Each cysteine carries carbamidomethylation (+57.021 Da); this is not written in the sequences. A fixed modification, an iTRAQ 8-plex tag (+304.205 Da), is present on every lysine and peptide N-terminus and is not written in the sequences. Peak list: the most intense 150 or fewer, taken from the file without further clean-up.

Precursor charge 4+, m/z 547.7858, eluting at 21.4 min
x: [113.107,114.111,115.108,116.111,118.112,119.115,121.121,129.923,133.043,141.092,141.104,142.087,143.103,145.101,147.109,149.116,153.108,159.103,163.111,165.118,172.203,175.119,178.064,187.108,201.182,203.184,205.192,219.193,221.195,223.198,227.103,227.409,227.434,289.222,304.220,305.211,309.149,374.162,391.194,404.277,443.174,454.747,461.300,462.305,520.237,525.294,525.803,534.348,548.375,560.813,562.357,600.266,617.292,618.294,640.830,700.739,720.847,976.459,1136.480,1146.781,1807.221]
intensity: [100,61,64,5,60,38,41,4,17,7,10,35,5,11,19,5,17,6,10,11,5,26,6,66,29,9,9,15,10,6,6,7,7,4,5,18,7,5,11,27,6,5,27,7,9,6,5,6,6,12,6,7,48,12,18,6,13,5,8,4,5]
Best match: VGTRCCTKPESER, probability 99%
PTMs: only the fixed ones
Error: -9.5 ppm
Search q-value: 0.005
Source protein: Albumin (ALB, P02769)
Residues whose order the peaks leave open: R4-T7, S11-E12
Fragment assignments: 113.107: reporter, 115.108: reporter, 114.111: reporter, 118.112: reporter, 617.292: y5, 121.121: reporter, 119.115: reporter, 404.277: b1, 461.300: b2, 175.119: y1, 305.211: intact tag, 133.043: imm. C(cam), 618.294: y5 iso1, 391.194: y3, 520.237: y4, 309.149: y5^2, 600.266: y5-NH3, 462.305: b2 iso1, 534.348: a3, 525.294: y6^2, 562.357: b3, 374.162: y3-NH3, 116.111: reporter

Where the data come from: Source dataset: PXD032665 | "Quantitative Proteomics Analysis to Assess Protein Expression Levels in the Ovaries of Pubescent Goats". The biological material was derived from Capra hircus. Experimental condition: strain: Anhui white goat; material: ovary; itraq mix: prepubertal and pubertal ovaries. The digestion used trypsin. The instrument in this experiment was Q Exactive HF.